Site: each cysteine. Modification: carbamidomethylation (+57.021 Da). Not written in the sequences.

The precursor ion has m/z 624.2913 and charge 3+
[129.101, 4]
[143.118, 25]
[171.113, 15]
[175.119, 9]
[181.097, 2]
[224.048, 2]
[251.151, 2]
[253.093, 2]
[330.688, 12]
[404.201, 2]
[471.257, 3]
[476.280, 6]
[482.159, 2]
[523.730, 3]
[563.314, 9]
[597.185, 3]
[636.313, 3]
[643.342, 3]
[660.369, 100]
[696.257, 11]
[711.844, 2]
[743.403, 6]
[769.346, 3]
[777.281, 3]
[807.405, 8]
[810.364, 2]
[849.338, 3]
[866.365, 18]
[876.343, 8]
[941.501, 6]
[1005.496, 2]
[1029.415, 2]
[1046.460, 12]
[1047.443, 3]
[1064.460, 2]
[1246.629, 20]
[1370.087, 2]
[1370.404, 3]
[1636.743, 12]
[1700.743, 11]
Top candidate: AVVDNHDDPTM(ox)PSSTIR
Match confidence: 0.99
Modified residues: oxidation on M11 | Theoretical neutral mass: 1869.8527 Da | Error: -0.3 ppm | Bonds covered: 8 of 16 | Protein match: Uncharacterized protein (SMACR_05693, A0A8S8ZV98) | Position in protein: 136-152 | Taxon: Sordaria macrospora
Marked peaks: 143.12 a2, 171.11 b2, 175.12 y1, 253.09 int(HD), 330.69 y6²⁺, 404.20 y7²⁺, 476.28 y4, 482.16 int(DNHD), 523.73 b10-H2O²⁺, 563.31 y5, 636.31 b6, 643.34 y6-NH3, 660.37 y6, 743.40 y7-CH4SO, 807.41 y7, 849.34 b8-NH3, 866.37 b8, 941.50 y9-CH4SO, 1005.50 y9, 1046.46 b10-H2O, 1047.44 b10-NH3, 1064.46 b10, 1700.74 y15

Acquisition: The sample material stems from Sordaria macrospora. Sample details: material: mycelium; medium: biomalt maize medium (BMM), liquid; time: 3 days growth; extract: anti-TagRFP-T pulldown, in-gel tryptic digest. The proteins underwent trypsin digestion. The experiment used Q Exactive HF as its mass spectrometer. Charge deconvolution was applied to those fragments whose charge was readable.